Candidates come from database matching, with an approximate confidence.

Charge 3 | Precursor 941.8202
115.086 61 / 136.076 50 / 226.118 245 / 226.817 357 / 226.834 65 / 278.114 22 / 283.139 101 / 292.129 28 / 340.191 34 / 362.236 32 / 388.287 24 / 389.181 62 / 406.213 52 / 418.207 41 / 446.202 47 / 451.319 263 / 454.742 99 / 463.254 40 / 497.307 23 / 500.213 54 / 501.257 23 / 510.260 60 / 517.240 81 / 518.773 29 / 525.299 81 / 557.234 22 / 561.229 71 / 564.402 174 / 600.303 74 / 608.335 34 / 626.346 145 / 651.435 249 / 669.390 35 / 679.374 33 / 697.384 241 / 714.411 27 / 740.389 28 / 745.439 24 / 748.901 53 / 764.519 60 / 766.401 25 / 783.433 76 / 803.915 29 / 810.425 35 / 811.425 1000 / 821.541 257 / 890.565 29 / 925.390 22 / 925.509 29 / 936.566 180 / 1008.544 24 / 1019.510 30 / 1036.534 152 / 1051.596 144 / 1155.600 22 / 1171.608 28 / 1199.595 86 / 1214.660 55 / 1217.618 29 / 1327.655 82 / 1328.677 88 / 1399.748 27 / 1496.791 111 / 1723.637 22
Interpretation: (+304.21)-GYTANPQYQPANYDN(+0.98)GLSLK(+304.21) - 99%
Modifications: a TMTpro tag on the N-terminus, deamidation on N15 and a TMTpro tag on K20; Chemical formula: C114[13C]14H193N27[15N]4O40; Theoretical neutral mass: 2822.4372 Da; Precursor mass error: +0.5 ppm; Bonds covered: 17 of 19; Species: Bdellovibrio bacteriovorus; Residues the ladder does not order: P6-Q7, A11-N12
Fragment assignments: b5 811.425, y1 451.319, y5 821.541, y3 651.435, internal-PQ 226.118, b4 697.384, y6 936.566, y2 564.402, b7 1036.534, b3 626.346, y7 1051.596, y11 1496.791, internal-ANP 283.139, b8 1199.595, b9 1327.655, internal-PQYQ 517.240, b2 525.299, a5 783.433, internal-PANYD 561.229, internal-PQY 389.181, y4 764.519, y8 1214.660, y11^2 748.901, imm Y 136.076, internal-PANY 446.202, a4 669.390, b3-H2O 608.335, b4-H2O 679.374, b1 362.236, b7-NH3 1019.510, y12-H2O^2 803.915, internal-QY 292.129, a8 1171.608, y11-NH3^2 740.389, y10 1399.748, a7 1008.544, a2 497.307, internal-NY 278.114

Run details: Protein cleavage by trypsin. MS used: Orbitrap Fusion Lumos.